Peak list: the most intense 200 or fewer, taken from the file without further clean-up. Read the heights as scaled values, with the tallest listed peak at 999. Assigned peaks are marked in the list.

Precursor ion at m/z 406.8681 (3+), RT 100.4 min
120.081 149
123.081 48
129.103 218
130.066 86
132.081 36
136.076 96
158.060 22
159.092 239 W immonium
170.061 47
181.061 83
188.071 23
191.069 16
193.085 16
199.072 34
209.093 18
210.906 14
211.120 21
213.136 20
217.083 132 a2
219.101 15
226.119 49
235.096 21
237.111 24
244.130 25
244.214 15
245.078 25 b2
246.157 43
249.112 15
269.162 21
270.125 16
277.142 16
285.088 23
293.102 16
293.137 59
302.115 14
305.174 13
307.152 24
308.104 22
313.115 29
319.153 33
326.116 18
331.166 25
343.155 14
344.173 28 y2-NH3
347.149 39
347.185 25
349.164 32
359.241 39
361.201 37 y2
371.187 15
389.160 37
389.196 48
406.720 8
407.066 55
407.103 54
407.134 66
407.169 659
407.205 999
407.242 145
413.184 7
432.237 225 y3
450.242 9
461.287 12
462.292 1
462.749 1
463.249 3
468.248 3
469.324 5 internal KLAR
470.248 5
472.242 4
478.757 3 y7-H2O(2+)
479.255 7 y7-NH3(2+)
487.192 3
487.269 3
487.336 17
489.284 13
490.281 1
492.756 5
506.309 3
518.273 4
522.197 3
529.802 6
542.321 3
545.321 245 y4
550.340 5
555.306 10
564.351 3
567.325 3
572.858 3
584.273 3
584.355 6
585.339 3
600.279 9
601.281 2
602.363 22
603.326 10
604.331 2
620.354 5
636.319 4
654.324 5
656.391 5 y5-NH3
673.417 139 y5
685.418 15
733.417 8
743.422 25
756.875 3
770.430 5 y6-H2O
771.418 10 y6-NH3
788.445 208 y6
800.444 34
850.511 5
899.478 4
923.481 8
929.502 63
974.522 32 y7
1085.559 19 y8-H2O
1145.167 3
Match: DEWDKLARW
Chance of being right: 99%
Mods: none | Chemical formula: C56H79N15O16 | Monoisotopic mass: 1217.5829 Da | Taxon: Homo sapiens

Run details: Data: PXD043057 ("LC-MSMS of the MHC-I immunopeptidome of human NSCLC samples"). The sample analysed here came from Homo sapiens. Recorded for this sample: material: lung tumor tissue; clinical group: non-small cell lung carcinoma; extract: MHC class I immunoprecipitation (W6/32), eluted peptides. Digestion enzyme: none used. For these measurements the instrument was orbitrap.